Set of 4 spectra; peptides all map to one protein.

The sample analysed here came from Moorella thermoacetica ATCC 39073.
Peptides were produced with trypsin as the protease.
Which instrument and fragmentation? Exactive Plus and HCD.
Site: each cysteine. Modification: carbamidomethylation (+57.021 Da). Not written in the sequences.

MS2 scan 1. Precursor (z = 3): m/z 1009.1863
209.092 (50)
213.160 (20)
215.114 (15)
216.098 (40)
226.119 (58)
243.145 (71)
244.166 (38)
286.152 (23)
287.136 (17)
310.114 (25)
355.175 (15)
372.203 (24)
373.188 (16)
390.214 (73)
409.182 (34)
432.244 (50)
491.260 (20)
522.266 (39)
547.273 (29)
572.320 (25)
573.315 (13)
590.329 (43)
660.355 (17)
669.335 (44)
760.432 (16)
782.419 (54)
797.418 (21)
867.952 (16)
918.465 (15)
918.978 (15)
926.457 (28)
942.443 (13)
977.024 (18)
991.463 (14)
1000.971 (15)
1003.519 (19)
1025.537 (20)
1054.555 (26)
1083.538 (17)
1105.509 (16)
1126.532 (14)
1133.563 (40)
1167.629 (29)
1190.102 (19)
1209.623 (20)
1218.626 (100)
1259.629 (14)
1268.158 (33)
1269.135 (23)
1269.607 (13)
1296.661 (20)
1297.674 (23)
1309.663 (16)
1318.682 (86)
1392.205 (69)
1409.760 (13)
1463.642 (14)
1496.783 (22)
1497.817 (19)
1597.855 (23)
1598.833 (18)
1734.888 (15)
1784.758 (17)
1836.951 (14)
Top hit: NKFTVGITDDVTHTSLEIKEHIDTSPK (secure)
Peak identities: y2 at 244.166; y4 at 432.244; y5 at 547.273; y6 at 660.355; y7 at 797.418; y8 at 926.457; y9 at 1054.555; y10 at 1167.629; y11 at 1296.661; y12 at 1409.760; y13 at 1496.783; y14 at 1597.855; y15 at 1734.888; y15 2+ at 867.952; y16 2+ at 918.465; y18 2+ at 1025.537; y20 2+ at 1133.563; y21 2+ at 1190.102; y22 2+ at 1218.626; y23 2+ at 1268.158; y24 2+ at 1318.682; y25 2+ at 1392.205; b2 at 243.145; b3 at 390.214; b4 at 491.260; b5 at 590.329; b7 at 760.432; b23 2+ at 1297.674; y22-H2O 2+ at 1209.623; y23-NH3 2+ at 1259.629; y24-H2O 2+ at 1309.663; b2-NH3 at 226.119; b3-H2O at 372.203; b3-NH3 at 373.188; b5-H2O at 572.320; prec-NH3 3+ at 1003.519

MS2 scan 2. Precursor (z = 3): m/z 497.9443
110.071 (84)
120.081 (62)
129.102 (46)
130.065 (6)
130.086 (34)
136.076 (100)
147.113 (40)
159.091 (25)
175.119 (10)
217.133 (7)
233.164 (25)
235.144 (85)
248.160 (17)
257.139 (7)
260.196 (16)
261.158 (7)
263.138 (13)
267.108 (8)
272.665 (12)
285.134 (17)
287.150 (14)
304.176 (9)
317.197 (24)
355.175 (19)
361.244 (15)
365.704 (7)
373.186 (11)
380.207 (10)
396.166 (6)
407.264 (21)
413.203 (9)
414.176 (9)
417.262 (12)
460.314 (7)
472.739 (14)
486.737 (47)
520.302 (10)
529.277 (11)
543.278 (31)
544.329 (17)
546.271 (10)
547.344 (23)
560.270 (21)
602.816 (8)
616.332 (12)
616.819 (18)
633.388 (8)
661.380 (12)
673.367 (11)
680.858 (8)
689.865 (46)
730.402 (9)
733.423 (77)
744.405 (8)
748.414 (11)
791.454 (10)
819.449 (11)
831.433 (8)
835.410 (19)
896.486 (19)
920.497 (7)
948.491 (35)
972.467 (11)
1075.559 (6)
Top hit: LFRPFSAEHFLK (secure)
Peak identities: y1 at 147.113; y2 at 260.196; y3 at 407.264; y4 at 544.329; y4 2+ at 272.665; y5 at 673.367; y6 at 744.405; y7 at 831.433; y9 at 1075.559; y10 2+ at 616.332; y11 2+ at 689.865; b2 at 261.158; b3 at 417.262; b5 at 661.380; b6 at 748.414; b7 at 819.449; b8 at 948.491; b9 2+ at 543.278; y1-H2O at 129.102; y1-NH3 at 130.086; y9-H2O 2+ at 529.277; y11-H2O 2+ at 680.858; b6-H2O at 730.402; b6-H2O 2+ at 365.704; a2 at 233.164; a5 at 633.388; a7 at 791.454; a8 at 920.497; internal-HF-CO at 257.139; internal-EH at 267.108; internal-HF at 285.134; internal-FR at 304.176; internal-EHF-H2O at 396.166; internal-EHF at 414.176; imm. H at 110.071; imm. F at 120.081

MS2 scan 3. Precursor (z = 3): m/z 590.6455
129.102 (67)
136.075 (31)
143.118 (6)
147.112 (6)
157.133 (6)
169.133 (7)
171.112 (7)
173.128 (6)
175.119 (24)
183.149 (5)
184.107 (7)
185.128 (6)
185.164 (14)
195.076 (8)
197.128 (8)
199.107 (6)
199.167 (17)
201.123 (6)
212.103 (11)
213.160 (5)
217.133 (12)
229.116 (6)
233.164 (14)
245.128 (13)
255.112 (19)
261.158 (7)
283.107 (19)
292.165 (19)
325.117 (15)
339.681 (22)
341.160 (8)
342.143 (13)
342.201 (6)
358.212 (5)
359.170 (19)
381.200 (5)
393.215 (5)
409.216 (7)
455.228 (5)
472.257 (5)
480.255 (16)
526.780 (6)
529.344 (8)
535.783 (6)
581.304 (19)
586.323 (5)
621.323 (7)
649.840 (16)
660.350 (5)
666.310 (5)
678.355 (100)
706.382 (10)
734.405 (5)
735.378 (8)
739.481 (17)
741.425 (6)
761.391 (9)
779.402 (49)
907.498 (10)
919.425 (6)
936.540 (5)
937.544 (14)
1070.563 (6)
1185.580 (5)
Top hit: NPFILDYKTPTASFR (secure)
Peak identities: y1 at 175.119; y3 at 409.216; y4 at 480.255; y5 at 581.304; y6 at 678.355; y6 2+ at 339.681; y7 at 779.402; y8 at 907.498; y9 at 1070.563; y9 2+ at 535.783; y10 at 1185.580; y11 2+ at 649.840; y12 2+ at 706.382; b2 at 212.103; b3 at 359.170; b4 at 472.257; y6-H2O at 660.350; y7-H2O at 761.391; y7-H2O 2+ at 381.200; y9-H2O 2+ at 526.780; b2-NH3 at 195.076; b3-H2O at 341.160; b3-NH3 at 342.143; b4-NH3 at 455.228; a2 at 184.107; internal-TP-CO at 171.112; internal-TP at 199.107; internal-LD-CO at 201.123; internal-PF-CO at 217.133; internal-LD at 229.116; internal-FI-CO at 233.164; internal-PF at 245.128; internal-FI at 261.158; internal-YK at 292.165; internal-ILD at 342.201; internal-PFI at 358.212; internal-YKT at 393.215; internal-PFILD at 586.323; imm. Y at 136.075

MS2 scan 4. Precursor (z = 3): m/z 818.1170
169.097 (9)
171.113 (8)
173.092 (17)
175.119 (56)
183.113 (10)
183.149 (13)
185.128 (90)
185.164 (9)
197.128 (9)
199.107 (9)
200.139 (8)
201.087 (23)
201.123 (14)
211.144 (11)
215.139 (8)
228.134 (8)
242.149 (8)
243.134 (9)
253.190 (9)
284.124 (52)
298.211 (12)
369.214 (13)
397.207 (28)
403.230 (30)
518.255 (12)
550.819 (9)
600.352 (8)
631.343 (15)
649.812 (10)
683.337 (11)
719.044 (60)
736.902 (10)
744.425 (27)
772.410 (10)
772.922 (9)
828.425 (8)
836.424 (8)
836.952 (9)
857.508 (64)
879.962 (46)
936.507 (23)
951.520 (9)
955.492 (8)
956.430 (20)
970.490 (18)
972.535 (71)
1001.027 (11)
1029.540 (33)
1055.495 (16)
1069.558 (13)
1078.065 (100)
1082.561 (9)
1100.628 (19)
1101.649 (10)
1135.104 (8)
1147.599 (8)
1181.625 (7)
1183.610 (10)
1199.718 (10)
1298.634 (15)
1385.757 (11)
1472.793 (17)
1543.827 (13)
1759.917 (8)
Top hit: ALLPGEISQASGEVKDLLLDIDR (secure)
Peak identities: y1 at 175.119; y3 at 403.230; y4 at 518.255; y5 at 631.343; y6 at 744.425; y7 at 857.508; y8 at 972.535; y9 at 1100.628; y9 2+ at 550.819; y10 2+ at 600.352; y12 at 1385.757; y13 at 1472.793; y13 2+ at 736.902; y14 at 1543.827; y16 2+ at 879.962; y17 2+ at 936.507; y18 2+ at 1001.027; y19 2+ at 1029.540; y20 2+ at 1078.065; y20 3+ at 719.044; b2 at 185.128; b3 at 298.211; y20-NH3 2+ at 1069.558; internal-IS-H2O at 183.113; internal-LP-CO at 183.149; internal-IS at 201.123; internal-LP at 211.144; internal-EI-CO at 215.139; internal-EI at 243.134; internal-PGE at 284.124; internal-LPGE at 397.207

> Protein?
Pyruvate:ferredoxin oxidoreductase (Moth_0064, Q2RMD6).

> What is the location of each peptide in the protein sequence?
LFRPFSAEHFLK (302-313), NKFTVGITDDVTHTSLEIKEHIDTSPK (386-412), ALLPGEISQASGEVKDLLLDIDR (929-951), NPFILDYKTPTASFR (1113-1127).

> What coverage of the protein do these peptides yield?
77 of 1171 residues covered (7%).